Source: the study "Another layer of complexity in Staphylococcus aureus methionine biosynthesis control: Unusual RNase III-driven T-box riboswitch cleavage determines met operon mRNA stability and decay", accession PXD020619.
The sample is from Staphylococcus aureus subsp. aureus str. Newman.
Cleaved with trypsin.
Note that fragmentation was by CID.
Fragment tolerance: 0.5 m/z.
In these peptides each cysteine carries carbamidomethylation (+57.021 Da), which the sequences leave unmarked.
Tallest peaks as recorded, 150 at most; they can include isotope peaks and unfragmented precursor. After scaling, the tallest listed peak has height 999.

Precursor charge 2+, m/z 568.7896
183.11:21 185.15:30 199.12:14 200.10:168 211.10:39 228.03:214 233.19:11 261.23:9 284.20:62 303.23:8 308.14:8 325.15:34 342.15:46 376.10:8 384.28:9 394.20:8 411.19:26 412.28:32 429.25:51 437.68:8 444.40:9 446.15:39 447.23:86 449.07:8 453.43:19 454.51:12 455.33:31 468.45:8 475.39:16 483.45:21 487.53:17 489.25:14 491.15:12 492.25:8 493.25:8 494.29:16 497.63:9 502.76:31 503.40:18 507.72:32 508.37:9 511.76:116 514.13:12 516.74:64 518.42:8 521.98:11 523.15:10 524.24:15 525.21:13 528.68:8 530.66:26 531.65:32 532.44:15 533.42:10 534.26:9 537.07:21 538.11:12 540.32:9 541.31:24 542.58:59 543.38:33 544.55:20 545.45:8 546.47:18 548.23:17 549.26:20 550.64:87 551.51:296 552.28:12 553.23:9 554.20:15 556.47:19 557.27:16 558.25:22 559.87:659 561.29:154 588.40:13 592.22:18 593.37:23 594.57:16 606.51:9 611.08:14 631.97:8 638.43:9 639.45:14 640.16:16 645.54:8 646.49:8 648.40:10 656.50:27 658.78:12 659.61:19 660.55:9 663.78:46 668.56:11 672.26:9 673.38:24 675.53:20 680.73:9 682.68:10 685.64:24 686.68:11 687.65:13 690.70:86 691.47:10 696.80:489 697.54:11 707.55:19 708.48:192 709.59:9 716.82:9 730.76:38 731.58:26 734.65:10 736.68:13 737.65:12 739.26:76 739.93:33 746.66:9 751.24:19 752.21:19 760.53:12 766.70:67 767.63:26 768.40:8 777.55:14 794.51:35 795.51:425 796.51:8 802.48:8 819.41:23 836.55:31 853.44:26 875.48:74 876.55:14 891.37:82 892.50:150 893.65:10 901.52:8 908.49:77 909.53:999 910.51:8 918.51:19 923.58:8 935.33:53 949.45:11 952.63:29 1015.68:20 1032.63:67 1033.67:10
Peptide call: NLNSFNYVR[Label:13C(6)15N(4)]
Conf.: near certain
Calculated mass: 1135.5650 Da; Mass error: -0.3 ppm; Intensity explained: 53%; Bonds covered: 8 of 8; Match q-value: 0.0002; Protein match: Aspartyl/glutamyl-tRNA(Asn/Gln) amidotransferase subunit B (gatB, A6QIC7); Organism: Staphylococcus aureus; Observed mass: 1135.565 Da; Residues the ladder does not order: none
Ions assigned: 185.15 y1, 200.10 a2, 211.10 b2-NH3, 228.03 b2, 284.20 y2, 325.15 b3-NH3, 342.15 b3, 411.19 b4-H2O, 412.28 b4-NH3, 447.23 y3, 511.76 y8++, 558.25 b5-H2O, 559.87 precursor-H2O++, 561.29 y4, 673.38 b6-NH3, 708.48 y5, 709.59 y5 M+1, 795.51 y6, 796.51 y6 M+1, 836.55 b7-NH3, 853.44 b7, 891.37 y7-H2O, 892.50 y7-NH3, 893.65 y7-NH3 M+1, 909.53 y7, 910.51 y7 M+1, 952.63 b8